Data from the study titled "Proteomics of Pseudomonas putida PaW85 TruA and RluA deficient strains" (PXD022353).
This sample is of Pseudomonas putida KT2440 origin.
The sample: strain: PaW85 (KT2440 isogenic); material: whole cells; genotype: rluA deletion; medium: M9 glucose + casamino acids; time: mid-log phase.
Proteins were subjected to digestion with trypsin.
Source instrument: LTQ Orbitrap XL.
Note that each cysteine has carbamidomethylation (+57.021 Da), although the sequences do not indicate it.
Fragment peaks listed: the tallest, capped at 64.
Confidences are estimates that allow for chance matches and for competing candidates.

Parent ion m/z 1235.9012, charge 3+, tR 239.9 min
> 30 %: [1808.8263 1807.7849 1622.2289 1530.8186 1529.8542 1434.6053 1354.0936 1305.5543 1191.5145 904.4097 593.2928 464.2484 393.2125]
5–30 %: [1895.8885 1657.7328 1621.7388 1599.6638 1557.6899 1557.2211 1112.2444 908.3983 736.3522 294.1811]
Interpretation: (pyro)-QPIAAEFCVYNVMHGDYPADSEKFDAYLVTGSK [0.60]
Measured neutral mass: 3704.682 Da
Peak assignments: 294.1811 = a3, 393.2125 = b4, 464.2484 = b5, 593.2928 = b6, 908.3983 = b16++, 1434.6053 = b25++, 1557.2211 = y27++, 1621.7388 = y28++, 1657.7328 = b29++